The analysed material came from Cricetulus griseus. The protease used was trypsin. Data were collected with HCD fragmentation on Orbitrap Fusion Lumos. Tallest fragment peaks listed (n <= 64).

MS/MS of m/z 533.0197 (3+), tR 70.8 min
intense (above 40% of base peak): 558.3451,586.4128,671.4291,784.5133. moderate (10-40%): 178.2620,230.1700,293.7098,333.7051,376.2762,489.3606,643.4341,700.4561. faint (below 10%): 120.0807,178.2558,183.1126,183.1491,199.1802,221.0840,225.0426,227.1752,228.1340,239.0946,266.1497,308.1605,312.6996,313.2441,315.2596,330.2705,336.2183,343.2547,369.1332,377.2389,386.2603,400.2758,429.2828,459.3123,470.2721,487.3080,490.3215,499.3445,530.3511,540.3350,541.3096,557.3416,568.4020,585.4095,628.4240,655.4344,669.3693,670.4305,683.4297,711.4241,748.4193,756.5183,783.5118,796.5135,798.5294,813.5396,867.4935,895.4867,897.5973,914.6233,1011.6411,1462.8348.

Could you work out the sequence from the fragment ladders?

The neutral mass is 1596.037 Da for the 3+ precursor at m/z 533.0197.

y ions, from the C-terminus, starting at water plus a proton (19.018):
y1 376.2762: +357.2584 = K(+229.16)
y2 489.3606: +113.0844 = L/I
y3 586.4128: +97.0522 = P
y4 700.4561: +114.0433 = N
y5 813.5396: +113.0835 = L/I
What remains between the final y ion and the whole peptide (MH+)? 783.50 = unidentified residues

We read the b series from the N-terminus, starting from a proton (1.007):
b1 343.2547: +342.2474 = L/I with the terminal +229.16
b2 400.2758: +57.0211 = G
b3 487.3080: +87.0322 = S
b4 558.3451: +71.0371 = A
b5 671.4291: +113.0840 = L/I
b6 784.5133: +113.0842 = L/I
b7 897.5973: +113.0840 = L/I
b8 1011.6411: +114.0438 = N
End of the b ladder to MH+ - H2O: 567.39 = unidentified residues

The peptide matched here is (+229.16)-LGSALILNPLK(+229.16); its mass is calculated as 1596.038 Da. Note that the steps do not separate L from I.

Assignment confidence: firm
Annotation:
376.2762,y1
489.3606,y2
586.4128,y3
293.7098,y3^2
700.4561,y4
813.5396,y5
343.2547,b1
400.2758,b2
487.3080,b3
558.3451,b4
671.4291,b5
784.5133,b6
897.5973,b7
1011.6411,b8
568.4020,y3-H2O
683.4297,y4-NH3
796.5135,y5-NH3
540.3350,b4-H2O
315.2596,a1
459.3123,a3
530.3511,a4
643.4341,a5
756.5183,a6
199.1802,int. LI-CO
227.1752,int. LI
228.1340,int. LN
230.1700,cleaved tag